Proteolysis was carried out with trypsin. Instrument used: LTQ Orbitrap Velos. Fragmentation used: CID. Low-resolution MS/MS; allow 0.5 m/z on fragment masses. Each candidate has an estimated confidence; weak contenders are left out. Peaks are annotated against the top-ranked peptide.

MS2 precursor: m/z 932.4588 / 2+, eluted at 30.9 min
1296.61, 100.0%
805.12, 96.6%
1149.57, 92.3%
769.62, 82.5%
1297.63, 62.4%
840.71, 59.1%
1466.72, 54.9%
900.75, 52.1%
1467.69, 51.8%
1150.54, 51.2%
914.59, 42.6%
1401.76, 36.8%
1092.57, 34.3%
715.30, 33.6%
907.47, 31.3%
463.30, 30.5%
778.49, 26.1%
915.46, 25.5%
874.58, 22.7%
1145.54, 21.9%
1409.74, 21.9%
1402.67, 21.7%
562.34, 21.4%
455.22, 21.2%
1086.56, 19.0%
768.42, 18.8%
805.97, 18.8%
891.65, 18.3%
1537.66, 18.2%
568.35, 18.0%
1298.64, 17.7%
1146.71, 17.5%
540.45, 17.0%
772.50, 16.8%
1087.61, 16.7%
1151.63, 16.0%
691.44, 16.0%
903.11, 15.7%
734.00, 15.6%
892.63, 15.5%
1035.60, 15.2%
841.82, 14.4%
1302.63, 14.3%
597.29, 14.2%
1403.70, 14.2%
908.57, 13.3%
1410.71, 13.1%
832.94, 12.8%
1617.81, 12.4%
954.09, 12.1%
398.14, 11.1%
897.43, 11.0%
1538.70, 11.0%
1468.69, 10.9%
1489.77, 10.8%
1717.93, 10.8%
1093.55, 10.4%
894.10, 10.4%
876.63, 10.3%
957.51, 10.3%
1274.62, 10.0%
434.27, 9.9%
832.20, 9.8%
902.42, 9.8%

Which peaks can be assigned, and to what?
m/z 463.30: y5
m/z 562.34: y6 +V
m/z 691.44: y7 +E
m/z 778.49: y8 +S
m/z 907.47: y9 +E
m/z 1035.60: y10 +Q
m/z 1092.57: y11 +G
m/z 1149.57: y12 +G
m/z 1296.61: y13 +M(ox)
m/z 1409.74: y14 +I
m/z 1466.72: y15 +G
m/z 734.00: y15^2+
m/z 1537.66: y16 +A
m/z 769.62: y16^2+
m/z 805.12: y17^2+ +A
m/z 840.71: y18^2+ +A
m/z 897.43: y19^2+ +L
m/z 398.14: b5
m/z 455.22: b6 +G
m/z 568.35: b7 +I
m/z 715.30: b8 +M(ox)
m/z 772.50: b9 +G
m/z 957.51: b11 +GQ
m/z 1086.56: b12 +E
m/z 1302.63: b14 +SE
m/z 1401.76: b15 +V
m/z 1717.93: b19
m/z 540.45: a7
m/z 1274.62: a14
m/z 908.57: y9 isotope
m/z 1093.55: y11 isotope
m/z 1150.54: y12 isotope
m/z 1297.63: y13 isotope
m/z 1402.67: b15 isotope
m/z 1410.71: y14 isotope
m/z 1467.69: y15 isotope
m/z 1538.70: y16 isotope

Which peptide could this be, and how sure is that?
{"ALAAAGIM(ox)GGQESEVSGATK": 0.99}